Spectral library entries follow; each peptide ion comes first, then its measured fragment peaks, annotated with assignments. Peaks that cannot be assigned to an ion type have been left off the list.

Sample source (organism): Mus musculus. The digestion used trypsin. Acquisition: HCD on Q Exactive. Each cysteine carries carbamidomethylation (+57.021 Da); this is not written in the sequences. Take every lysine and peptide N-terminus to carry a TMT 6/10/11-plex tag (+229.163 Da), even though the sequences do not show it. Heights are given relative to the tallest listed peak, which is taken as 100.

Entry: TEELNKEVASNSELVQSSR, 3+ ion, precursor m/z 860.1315
158.093:12 <y1-NH3>
175.119:26 <y1>
230.170:100 <intact tag>
303.223:9 <a1>
331.218:16 <b1>
349.183:10 <y3>
432.265:7 <a2>
460.261:22 <b2>
477.243:12 <y4>
561.309:9 <a3>
576.311:9 <y5>
587.348:19 <b6++>
589.303:31 <b3>
651.869:49 <b7++>
652.371:49 <b7++ M+1>
689.395:21 <y6>
701.403:25 <b8++>
736.921:19 <b9++>
816.429:10 <b5>
837.463:8 <b11++>
854.127:10 <prec-H2O+++>
854.460:27 <prec-NH3+++>
880.974:6 <b12++>
881.478:8 <b12++ M+1>
905.468:9 <y8>
945.497:21 <b13++>
945.999:26 <b13++ M+1>
1002.038:12 <b14++>
1106.547:17 <y10>
1177.582:19 <y11>
1276.650:12 <y12>
Posterior probability: 0.99

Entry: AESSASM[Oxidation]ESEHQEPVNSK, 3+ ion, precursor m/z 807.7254
110.072:68 <imm H>
230.170:46 <intact tag>
301.209:9 <b1>
376.276:19 <y1>
377.157:8 <internal EHQ-H2O>
395.167:9 <internal EHQ>
430.251:15 <b2>
463.308:27 <y2>
560.321:9 <y3-NH3>
577.352:38 <y3>
584.322:9 <y8++>
604.314:14 <b4>
675.351:22 <b5>
676.420:12 <y4>
760.328:7 <b12++>
762.383:16 <b6>
773.472:100 <y5>
845.420:9 <b7-CH4SO>
884.504:15 <y6-H2O>
902.516:21 <y6>
974.461:11 <b8-CH4SO>
1013.552:12 <y7-NH3>
1030.577:10 <y7>
1061.493:8 <b9-CH4SO>
1190.538:21 <b10-CH4SO>
Posterior probability: 0.99

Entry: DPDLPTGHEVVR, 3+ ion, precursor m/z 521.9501
102.056:22 <imm E>
110.072:58 <imm H>
112.087:6 <imm R-NH3>
158.093:10 <y1-NH3>
175.119:53 <y1>
195.088:8 <internal GH>
213.087:5 <internal PD>
230.171:38 <intact tag>
267.109:5 <internal HE>
320.183:9 <y5++>
324.131:5 <internal GHE>
345.198:39 <b1>
348.693:4 <y6++>
373.256:13 <y3>
442.250:6 <b2>
447.744:9 <y8++>
502.298:14 <y4>
557.278:100 <b3>
639.357:8 <y5>
670.362:18 <b4>
696.380:17 <y6>
797.427:14 <y7>
894.479:8 <y8>
Posterior probability: 0.99